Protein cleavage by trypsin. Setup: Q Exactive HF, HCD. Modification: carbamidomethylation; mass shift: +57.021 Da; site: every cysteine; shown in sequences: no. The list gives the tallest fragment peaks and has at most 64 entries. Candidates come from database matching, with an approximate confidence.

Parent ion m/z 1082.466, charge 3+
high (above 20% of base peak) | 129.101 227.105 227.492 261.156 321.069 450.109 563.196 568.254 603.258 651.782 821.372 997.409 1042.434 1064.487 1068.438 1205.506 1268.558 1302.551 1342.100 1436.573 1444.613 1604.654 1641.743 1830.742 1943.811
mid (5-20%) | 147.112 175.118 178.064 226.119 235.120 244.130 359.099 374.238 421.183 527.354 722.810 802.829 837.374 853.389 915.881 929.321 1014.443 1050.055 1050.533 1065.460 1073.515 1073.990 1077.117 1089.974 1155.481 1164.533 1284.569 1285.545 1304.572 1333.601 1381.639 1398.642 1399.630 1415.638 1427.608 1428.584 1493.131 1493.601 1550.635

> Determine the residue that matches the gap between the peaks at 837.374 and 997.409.
The two peaks differ by 160.035; this matches cysteine (C) with carbamidomethylation, residue mass 160.031.

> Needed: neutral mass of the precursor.
3244.376 Da, found by subtracting 1.00728 from the m/z and multiplying the difference by 3.

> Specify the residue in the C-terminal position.
Lysine, written K.

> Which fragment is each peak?
1302.551  y11
450.109  b3
651.782  y11^2+
261.156  y2
1604.654  b13
1943.811  b16
1068.438  y9
1830.742  b15
1436.573  b24^2+
321.069  b2
227.105  internal PE
997.409  y8
603.258  y10^2+
1444.613  b12
1205.506  y10
563.196  b4
129.101  y1-H2O
821.372  y14^2+
1342.100  y23^2+
1641.743  y14
802.829  b13^2+
235.120  internal PH
147.112  y1
837.374  y7
244.130  y2-NH3
374.238  y3
1285.545  y11-NH3
1333.601  y23-NH3^2+
915.881  b15^2+
1493.131  b25^2+
1415.638  y12
1398.642  y24^2+
722.810  b12^2+
1427.608  b12-NH3

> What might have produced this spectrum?
1. CCELPALRDEEACPELPHACSCSEINK, probability 99%

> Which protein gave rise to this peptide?
Collagen alpha-1(XIV) chain (COL14A1, E1BA17), residues 1441 to 1467.

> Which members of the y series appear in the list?
y1, y2, y3, y7, y8, y9, y10, y11, y12, y14, y23 and y24.